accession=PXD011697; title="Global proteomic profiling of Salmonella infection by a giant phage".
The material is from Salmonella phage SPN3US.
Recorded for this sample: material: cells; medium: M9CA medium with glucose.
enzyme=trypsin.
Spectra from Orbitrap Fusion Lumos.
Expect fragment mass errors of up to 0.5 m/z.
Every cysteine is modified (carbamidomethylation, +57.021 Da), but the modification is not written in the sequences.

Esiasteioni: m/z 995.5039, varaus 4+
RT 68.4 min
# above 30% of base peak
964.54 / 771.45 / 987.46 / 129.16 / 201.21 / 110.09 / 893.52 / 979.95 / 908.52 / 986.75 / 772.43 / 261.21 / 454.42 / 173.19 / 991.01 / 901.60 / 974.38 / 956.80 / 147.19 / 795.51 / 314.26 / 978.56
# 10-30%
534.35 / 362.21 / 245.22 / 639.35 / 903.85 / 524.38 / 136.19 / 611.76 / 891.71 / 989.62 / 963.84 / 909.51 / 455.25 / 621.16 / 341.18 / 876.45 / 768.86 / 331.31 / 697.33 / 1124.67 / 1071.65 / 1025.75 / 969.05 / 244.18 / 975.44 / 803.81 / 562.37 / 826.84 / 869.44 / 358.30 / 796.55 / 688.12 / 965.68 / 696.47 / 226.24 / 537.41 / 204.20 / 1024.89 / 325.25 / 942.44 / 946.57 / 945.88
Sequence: TVLTHSGVLYVTDDGKHIIQGPM(ox)YDVSGAHPVNVTNK, probability 99%
PTMs: oxidation on M23; Formula: C175H276N48O56S; Monoisotopic mass: 3977.9946 Da; Mass error: -2.0 ppm; Share of listed intensity explained: 47%; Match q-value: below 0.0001; Neutral mass: 3977.986 Da; Order taken from the database: T1-V2, T4-S6, L9-Y10, V11-I18, G21-V26, S27-A29, P31-V34
Explained peaks: 110.09 [Imm-H]; 129.16 [y1-H2O]; 136.19 [Imm-Y]; 147.19 [y1]; 173.19 [a2]; 201.21 [b2]; 244.18 [y2-NH3]; 261.21 [y2]; 314.26 [b3]; 362.21 [y3]; 524.38 [a5]; 534.35 [b5-H2O]; 562.37 [y11 2+]; 639.35 [b6]; 696.47 [b7]; 771.45 [y7]; 772.43 [y7 13C]; 795.51 [b8]; 796.55 [b8 13C]; 901.60 [y17 2+]; 908.52 [y8]; 909.51 [y8 13C]; 969.05 [b18 2+]; 991.01 [prec-H2O 4+]; 1024.89 [y28 3+ or b29 3+]; 1025.75 [b19 2+]; 1071.65 [b10]